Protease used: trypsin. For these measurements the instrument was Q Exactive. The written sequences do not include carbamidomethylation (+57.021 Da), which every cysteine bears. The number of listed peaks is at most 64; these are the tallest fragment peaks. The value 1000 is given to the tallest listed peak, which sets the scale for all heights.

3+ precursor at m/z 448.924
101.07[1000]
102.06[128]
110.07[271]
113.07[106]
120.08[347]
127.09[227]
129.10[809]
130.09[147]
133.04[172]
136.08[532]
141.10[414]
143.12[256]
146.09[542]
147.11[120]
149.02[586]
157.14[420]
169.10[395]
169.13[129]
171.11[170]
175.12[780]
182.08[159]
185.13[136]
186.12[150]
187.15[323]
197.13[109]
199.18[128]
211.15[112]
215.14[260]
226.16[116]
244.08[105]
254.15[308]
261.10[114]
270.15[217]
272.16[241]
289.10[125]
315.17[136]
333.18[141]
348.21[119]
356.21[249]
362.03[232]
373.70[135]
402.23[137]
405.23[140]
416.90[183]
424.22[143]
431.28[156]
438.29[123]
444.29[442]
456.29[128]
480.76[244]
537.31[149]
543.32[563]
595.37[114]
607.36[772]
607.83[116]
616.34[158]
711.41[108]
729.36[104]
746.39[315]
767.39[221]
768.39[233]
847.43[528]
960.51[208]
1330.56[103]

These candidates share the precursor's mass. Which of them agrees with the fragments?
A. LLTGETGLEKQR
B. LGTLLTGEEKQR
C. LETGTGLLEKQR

LGTLLTGEEKQR, listed as B. Looking at matched b and y ions, we get 5 for A, 11 for B and 3 for C.

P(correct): 0.99
Assignments: 101.07 = Q immonium, 102.06 = E immonium, 143.12 = a2, 171.11 = b2, 175.12 = y1, 254.15 = b3-H2O, 272.16 = b3, 373.70 = y6++, 424.22 = y7++, 431.28 = y3, 480.76 = y8++, 537.31 = y9++, 607.83 = y11-NH3++, 616.34 = y11++, 729.36 = y6-NH3, 746.39 = y6, 847.43 = y7